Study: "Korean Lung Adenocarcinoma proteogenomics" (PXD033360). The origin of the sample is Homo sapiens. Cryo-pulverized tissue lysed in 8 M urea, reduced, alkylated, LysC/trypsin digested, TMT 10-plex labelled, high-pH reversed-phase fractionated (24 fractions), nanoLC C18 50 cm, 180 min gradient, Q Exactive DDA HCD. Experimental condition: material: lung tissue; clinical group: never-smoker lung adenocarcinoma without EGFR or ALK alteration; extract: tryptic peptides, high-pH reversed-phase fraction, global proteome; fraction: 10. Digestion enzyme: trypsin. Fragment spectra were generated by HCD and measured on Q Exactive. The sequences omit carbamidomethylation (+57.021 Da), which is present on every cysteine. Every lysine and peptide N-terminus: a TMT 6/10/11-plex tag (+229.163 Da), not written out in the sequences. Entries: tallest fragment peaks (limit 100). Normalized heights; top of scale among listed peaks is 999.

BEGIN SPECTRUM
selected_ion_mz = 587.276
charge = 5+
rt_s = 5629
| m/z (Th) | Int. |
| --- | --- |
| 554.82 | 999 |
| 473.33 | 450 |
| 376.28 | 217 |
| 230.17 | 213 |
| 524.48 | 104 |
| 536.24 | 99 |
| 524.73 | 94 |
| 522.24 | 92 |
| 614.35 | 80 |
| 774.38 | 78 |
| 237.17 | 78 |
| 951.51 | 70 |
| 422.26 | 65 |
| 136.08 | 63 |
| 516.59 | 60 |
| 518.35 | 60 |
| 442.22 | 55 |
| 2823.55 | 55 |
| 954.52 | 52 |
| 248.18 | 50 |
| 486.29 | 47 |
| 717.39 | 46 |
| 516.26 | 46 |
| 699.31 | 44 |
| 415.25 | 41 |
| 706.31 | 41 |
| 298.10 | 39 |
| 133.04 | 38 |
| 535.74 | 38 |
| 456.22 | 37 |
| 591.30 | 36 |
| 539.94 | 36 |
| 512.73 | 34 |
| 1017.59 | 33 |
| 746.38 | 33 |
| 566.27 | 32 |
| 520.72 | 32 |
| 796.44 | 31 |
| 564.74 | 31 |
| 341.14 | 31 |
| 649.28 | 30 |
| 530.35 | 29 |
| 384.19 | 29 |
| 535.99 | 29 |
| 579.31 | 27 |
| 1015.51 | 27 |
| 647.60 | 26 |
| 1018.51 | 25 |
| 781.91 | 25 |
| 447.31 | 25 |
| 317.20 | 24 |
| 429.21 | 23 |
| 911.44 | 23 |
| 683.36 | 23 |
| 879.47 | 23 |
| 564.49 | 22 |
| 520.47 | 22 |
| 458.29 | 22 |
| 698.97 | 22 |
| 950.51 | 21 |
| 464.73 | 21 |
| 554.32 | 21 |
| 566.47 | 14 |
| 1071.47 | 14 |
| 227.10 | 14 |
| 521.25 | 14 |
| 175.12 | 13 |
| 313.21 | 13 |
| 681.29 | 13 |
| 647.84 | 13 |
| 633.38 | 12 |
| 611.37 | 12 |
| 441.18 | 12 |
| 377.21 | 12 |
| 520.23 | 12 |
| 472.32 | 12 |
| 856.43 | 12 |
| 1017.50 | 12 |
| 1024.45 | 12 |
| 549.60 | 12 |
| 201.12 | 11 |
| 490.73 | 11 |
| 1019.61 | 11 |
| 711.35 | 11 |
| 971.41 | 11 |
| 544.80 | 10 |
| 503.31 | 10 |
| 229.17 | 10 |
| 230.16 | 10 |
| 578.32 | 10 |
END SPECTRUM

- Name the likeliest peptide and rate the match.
  GQAQCHCPENYHGDGM(+15.99)VCLPK (confident)

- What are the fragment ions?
  y2 at 473.33, y1 at 376.28, intact tag at 230.17, b7(2+) at 536.24, b4 at 614.35, b5 at 774.38, y2(2+) at 237.17, Imm-Y at 136.08, b3 at 486.29, b2 at 415.25, b10(2+) at 706.31, Imm-C(cam) at 133.04, b6(2+) at 456.22, a5 at 746.38, PEN internal at 341.14, b9(2+) at 649.28, b15(3+) at 647.60, b6 at 911.44, a3 at 458.29, b7 at 1071.47

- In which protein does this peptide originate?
  Stabilin-1 (STAB1, Q9NY15), residues 253 to 273.

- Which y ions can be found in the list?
  y1 and y2.

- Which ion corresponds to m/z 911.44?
  The ion b6 accounts for m/z 911.44: the first 6 residues (GQAQCH), charge 1+.

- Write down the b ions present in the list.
  b2, b3, b4, b5, b6, b7, b9, b10 and b15.